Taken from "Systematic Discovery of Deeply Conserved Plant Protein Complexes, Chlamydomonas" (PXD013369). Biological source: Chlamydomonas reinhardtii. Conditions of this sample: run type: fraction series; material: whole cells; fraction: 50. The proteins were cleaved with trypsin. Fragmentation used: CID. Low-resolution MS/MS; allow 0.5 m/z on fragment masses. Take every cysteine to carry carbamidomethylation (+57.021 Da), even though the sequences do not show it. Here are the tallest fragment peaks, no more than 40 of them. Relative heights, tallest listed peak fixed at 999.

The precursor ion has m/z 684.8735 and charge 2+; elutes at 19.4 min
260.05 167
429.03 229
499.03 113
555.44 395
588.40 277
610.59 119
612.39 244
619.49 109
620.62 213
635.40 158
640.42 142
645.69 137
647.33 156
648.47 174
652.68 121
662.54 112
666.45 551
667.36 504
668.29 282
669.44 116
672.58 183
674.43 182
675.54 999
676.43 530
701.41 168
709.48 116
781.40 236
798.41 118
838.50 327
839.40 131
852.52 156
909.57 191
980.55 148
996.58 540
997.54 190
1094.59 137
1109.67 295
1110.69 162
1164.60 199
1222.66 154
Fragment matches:
* 588.40 = y5
* 701.41 = y6
* 838.50 = y7
* 909.57 = y8
* 996.58 = y9
* 499.03 = y9++
* 1109.67 = y10
* 555.44 = y10++
* 619.49 = y11++
* 260.05 = b2
* 781.40 = b7
* 852.52 = b8
* 980.55 = b9
* 1094.59 = b10
* 1222.66 = b11
* 675.54 = prec-H2O++
* 839.40 = y7 isotope
* 997.54 = y9 isotope
* 1110.69 = y10 isotope
Proposed sequence: MQISAHLAQNKK (almost certain)
Modifications: none
Calculated monoisotopic mass: 1367.7344 Da
Error: -1.4 ppm
Bonds covered: 11 of 11
Protein match: 30S ribosomal protein S15 (CHLRE_06g264300v5, A8HWZ8)
Protein positions: 72-83
Precursor neutral mass: 1367.732 Da